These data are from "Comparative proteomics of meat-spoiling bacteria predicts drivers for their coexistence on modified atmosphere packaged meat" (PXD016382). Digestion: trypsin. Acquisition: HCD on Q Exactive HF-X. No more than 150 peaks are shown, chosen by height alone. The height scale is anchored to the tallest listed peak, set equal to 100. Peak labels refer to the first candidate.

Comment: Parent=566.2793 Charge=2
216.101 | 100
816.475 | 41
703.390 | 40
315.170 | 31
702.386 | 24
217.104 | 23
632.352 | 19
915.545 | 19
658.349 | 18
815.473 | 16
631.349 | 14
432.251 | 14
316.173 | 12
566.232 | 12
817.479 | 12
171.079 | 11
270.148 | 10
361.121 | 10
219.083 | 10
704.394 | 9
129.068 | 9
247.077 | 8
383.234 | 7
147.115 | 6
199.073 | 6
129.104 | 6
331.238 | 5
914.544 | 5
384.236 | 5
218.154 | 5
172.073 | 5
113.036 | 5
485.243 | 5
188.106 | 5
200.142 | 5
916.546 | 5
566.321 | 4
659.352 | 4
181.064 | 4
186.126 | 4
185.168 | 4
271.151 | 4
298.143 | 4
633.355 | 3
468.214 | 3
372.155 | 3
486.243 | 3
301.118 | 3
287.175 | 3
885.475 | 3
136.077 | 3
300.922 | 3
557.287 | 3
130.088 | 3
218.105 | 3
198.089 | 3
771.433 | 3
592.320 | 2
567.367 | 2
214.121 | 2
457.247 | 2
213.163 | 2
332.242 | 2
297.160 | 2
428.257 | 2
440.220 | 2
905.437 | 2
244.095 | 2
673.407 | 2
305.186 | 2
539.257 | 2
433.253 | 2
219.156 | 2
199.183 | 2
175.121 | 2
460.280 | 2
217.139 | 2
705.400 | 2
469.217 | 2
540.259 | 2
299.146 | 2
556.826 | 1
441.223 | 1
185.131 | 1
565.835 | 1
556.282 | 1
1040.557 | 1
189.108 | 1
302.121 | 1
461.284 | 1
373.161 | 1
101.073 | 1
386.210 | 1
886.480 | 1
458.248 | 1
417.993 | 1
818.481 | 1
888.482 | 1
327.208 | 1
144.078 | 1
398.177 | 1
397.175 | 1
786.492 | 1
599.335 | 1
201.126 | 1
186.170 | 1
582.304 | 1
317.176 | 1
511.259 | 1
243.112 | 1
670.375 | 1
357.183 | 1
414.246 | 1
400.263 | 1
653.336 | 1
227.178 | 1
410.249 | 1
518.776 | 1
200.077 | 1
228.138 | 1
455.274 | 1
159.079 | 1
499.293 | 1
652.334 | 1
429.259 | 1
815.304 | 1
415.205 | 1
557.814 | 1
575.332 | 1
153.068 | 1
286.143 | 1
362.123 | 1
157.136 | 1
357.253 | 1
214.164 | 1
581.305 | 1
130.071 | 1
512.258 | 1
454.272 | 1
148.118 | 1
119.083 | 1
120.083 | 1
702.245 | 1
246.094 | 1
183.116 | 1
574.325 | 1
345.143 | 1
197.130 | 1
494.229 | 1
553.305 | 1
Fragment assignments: 147.12 is y1 +K, 432.25 is y4 +PST, 658.35 is y6 +PE, 771.43 is y7 +L, 885.48 is y8 +N, 247.08 is b2 +DM, 361.12 is b3 +N, 129.10 is y1-H2O, 130.09 is y1-NH3, 219.08 is a2, 148.12 is y1 M+1, 362.12 is b3 M+1, 433.25 is y4 M+1, 659.35 is y6 M+1, 886.48 is y8 M+1
Candidate sequences:
1) DMNLPEPSTK (highly likely)
Modifications: none
Calculated mass: 1130.5278 Da
Mass error: +14.4 ppm
Share of listed intensity explained: 12%
Bonds covered: 5 of 9
Protein: VOC family protein (CKN69_10730, A0A2R8A185)
Position in protein: 58-67
Species: Carnobacterium divergens
Measured neutral mass: 1130.544 Da
Order not fixed by the main ion series: D1-M2, P5-E6, P7-T9
Likely interfering peptide: TNVLAGNELAK (2+, m/z 565.32): 216.10 is b2, 218.15 is y2, 315.17 is b3, 331.24 is y3, 428.26 is b4, 460.28 is y4, 499.29 is b5, 574.33 is y5, 631.35 is y6, 702.39 is y7, 815.47 is y8, 914.54 is y9